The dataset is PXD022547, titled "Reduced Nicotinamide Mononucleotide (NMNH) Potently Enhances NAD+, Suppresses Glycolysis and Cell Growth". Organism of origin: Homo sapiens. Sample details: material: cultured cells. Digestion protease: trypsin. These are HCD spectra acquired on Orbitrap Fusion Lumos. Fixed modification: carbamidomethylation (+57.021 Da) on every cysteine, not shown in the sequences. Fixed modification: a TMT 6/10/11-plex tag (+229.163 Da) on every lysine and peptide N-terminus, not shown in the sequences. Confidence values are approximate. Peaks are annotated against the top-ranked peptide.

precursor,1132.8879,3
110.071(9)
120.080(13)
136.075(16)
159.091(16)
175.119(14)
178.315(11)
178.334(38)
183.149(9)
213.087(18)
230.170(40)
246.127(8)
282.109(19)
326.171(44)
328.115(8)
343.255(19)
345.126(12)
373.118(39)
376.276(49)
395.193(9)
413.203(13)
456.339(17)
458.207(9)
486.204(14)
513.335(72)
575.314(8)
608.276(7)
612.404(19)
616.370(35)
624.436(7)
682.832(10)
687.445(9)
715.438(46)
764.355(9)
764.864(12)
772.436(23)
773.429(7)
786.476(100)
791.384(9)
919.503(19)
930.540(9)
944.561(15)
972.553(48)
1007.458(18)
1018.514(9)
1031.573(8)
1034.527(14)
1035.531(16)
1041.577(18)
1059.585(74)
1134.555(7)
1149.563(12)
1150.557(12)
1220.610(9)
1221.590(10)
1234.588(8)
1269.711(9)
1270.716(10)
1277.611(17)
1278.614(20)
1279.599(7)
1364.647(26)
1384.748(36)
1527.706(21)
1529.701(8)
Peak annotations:
y(1): 376.28
y(2): 513.34
y(3): 612.40
y(4): 772.44
y(5): 919.50
y(6): 1034.53
y(7): 1149.56
y(9): 1277.61
y(10): 1364.65
y(10)^2: 682.83
y(11): 1527.71
y(11)^2: 764.36
b(1): 343.26
b(2): 456.34
b(3): 616.37
b(4): 715.44
b(5): 786.48
b(6): 972.55
b(7): 1059.59
b(10): 1384.75
b(7)-H2O: 1041.58
a(4): 687.45
a(6): 944.56
internal-DP: 213.09
internal-PLD: 326.17
internal-DPD: 328.12
internal-PDC: 373.12
internal-SPLD: 413.20
internal-PDCI: 486.20
Imm-H: 110.07
Imm-F: 120.08
Imm-Y: 136.08
Imm-W: 159.09
intact tag: 230.17
y(11)^2+i: 764.86
y(6)+i: 1035.53
y(7)+i: 1150.56
y(9)+i: 1278.61
Proposed peptide: LLCVAWSPLDPDCIYSGADDFCVHK (firm)
Modifications: only the fixed ones
Molecular formula: C146[13C]8H232N34[15N]2O44S3
Mass error: +0.7 ppm
Matched intensity: 78%
Bonds covered: 18 of 24
Protein: Gem-associated protein 5 (GEMIN5, Q8TEQ6)
Location: 685-709
Species: Homo sapiens
Measured neutral mass: 3395.642 Da